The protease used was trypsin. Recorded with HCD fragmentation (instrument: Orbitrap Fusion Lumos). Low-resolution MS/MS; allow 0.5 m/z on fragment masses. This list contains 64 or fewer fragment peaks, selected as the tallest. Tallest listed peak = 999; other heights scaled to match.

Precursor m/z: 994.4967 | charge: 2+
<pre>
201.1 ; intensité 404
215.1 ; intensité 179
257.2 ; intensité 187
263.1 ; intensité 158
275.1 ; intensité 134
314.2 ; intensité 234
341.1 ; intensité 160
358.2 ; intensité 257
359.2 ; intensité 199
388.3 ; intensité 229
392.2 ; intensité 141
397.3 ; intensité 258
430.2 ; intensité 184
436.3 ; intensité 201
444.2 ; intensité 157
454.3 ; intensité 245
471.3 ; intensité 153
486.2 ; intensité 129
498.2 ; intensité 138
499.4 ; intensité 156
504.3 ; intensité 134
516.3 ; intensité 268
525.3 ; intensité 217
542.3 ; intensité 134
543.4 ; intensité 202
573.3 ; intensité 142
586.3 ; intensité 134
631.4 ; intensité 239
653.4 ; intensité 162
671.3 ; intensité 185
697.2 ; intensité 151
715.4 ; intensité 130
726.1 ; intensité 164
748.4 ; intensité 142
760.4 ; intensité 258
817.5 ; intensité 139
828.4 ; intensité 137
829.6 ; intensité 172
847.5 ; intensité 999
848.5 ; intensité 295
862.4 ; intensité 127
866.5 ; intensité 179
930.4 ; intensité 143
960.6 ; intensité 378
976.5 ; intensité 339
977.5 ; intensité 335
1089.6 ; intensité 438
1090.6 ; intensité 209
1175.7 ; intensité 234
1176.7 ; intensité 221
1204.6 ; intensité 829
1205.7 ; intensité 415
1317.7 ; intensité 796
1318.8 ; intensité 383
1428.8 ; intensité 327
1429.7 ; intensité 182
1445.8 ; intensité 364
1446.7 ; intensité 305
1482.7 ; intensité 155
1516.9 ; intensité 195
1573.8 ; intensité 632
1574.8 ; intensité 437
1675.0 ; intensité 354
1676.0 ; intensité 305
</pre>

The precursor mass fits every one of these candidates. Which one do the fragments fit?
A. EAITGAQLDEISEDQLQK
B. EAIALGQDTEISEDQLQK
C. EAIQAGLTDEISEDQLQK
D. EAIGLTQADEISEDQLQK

Answer: A (EAITGAQLDEISEDQLQK).

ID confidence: very high, 99%
Assignments:
y7 847.5
y10 1204.6
y11 1317.7
y14 1573.8
y9 1089.6
y14+i 1574.8
y10+i 1205.7
b2 201.1
y11+i 1318.8
y8 960.6
y12 1445.8
y15 1675.0
y12+i 1446.7
y15+i 1676.0
y7+i 848.5
y4 516.3
b4-H2O 397.3
y6 760.4
b5-H2O 454.3
y5 631.4
b3 314.2
y3 388.3
b6-H2O 525.3
y9+i 1090.6
b6 543.4
y13 1516.9
y2-H2O 257.2
b7 671.3
b7-H2O 653.4
a5 444.2
y4-NH3 499.4
y2 275.1